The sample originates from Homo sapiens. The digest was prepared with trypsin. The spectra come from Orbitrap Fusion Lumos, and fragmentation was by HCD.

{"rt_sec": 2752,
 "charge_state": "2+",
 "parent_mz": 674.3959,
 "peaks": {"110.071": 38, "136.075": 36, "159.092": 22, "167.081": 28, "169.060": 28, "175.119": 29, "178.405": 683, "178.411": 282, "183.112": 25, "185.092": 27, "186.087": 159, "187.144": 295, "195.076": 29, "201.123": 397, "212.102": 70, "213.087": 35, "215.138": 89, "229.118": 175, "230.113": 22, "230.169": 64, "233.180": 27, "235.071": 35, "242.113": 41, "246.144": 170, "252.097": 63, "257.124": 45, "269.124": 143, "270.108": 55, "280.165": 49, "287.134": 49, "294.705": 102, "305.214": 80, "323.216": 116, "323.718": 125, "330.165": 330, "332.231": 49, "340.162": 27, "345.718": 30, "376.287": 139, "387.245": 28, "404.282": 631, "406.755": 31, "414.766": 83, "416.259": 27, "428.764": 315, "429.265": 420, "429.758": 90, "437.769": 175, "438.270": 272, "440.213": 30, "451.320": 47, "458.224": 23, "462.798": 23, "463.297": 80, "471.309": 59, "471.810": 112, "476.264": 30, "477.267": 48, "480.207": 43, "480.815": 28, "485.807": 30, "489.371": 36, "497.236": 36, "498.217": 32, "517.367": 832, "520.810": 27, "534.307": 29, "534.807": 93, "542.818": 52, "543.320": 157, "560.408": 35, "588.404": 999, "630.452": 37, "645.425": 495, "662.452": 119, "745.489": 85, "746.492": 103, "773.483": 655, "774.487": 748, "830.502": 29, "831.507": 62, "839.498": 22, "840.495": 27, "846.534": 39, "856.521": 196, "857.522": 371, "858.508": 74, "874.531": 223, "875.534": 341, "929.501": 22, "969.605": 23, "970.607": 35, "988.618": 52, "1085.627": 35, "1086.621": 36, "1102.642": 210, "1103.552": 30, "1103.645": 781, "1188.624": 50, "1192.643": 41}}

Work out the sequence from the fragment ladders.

The 2+ precursor at m/z 674.3959 corresponds to a neutral mass of 1346.777 Da.

b series, reading in from the N-terminus, initial value a proton (1.007):
b1 404.282: +403.275 = V with the terminal +304.21
b2 517.367: +113.085 = L/I
b3 588.404: +71.037 = A
b4 645.425: +57.021 = G
b5 773.483: +128.058 = Q
b6 874.531: +101.048 = T
b8 1102.642: +228.111 = possibly D + L/I, or E + V, or M + P
Mass difference, last b ion to MH+ minus H2O: 227.13 = possibly A + R, or L/I + N, or Q + V

Reading, N- to C-terminus: (+304.21)-VLAGQT[gap 228.111][gap 227.13] (unresolved stretches are given as masses). L stands for leucine or isoleucine, which have the same mass.

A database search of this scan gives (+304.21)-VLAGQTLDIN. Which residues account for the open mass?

228.111 = LD (calculated 228.111)
227.13 = IN (calculated 227.127)
Total: 1346.773 Da calculated, 1346.777 Da from the precursor.

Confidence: 0.99
Fragment matches: b3 (588.404), b2 (517.367), b5 (773.483), b1 (404.282), b4 (645.425), internal TLD (330.165), b6 (874.531), b8 (1102.642), b6-H2O (856.521), y2-NH3 (229.118), y2 (246.144), internal GQT-H2O (269.124), a1 (376.287), a5 (745.489), whole tag (305.214), internal GQT (287.134), internal AGQ (257.124), a6 (846.534), a2 (489.371), a3 (560.408), internal QTLD (458.224), b7-H2O (969.605)